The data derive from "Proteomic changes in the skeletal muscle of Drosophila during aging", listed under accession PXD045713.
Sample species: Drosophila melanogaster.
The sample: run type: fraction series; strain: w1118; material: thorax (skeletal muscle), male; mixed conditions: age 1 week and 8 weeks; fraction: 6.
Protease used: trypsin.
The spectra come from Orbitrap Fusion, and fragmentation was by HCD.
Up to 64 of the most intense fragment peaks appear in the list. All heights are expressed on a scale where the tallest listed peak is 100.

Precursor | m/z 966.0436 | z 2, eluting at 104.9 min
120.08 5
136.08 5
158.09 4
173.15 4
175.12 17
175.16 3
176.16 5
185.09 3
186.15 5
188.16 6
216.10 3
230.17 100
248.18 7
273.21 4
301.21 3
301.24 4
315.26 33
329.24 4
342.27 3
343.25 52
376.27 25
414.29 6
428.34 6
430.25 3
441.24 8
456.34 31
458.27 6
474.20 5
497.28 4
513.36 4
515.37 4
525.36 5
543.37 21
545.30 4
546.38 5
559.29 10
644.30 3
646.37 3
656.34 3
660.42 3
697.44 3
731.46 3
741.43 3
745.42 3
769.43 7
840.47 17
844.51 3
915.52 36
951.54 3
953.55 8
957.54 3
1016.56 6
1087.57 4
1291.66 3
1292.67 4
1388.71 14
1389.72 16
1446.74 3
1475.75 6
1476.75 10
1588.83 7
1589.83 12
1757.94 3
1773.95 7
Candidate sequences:
1) [TMT6plex]-IISPGFGDGLSISPSVR (99%)
Formula: C84[13C]4H144N21[15N]O26 | Calculated monoisotopic mass: 1930.0727 Da | Explained intensity: 71% | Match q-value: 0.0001 | Protein's organism: Drosophila melanogaster | Measured neutral mass: 1930.073 Da | Order taken from the database: G7-D8, G9-L10, S11-I12, P14-V16
Peak annotations: 120.08: Imm-F, 158.09: y1-NH3, 175.12: y1, 185.09: internal SP, 230.17: whole tag, 315.26: a1, 343.25: b1, 428.34: a2, 441.24: y4-NH3, 456.34: b2, 458.27: y4, 474.20: internal PGFGD, 515.37: a3, 525.36: b3-H2O, 543.37: b3, 545.30: y5, 697.44: b5, 745.42: y7, 844.51: b6, 915.52: y9, 1016.56: b8, 1087.57: y11, 1291.66: y13, 1292.67: y13 13C, 1388.71: y14, 1389.72: y14 13C, 1475.75: y15, 1476.75: y15 13C, 1588.83: y16, 1589.83: y16 13C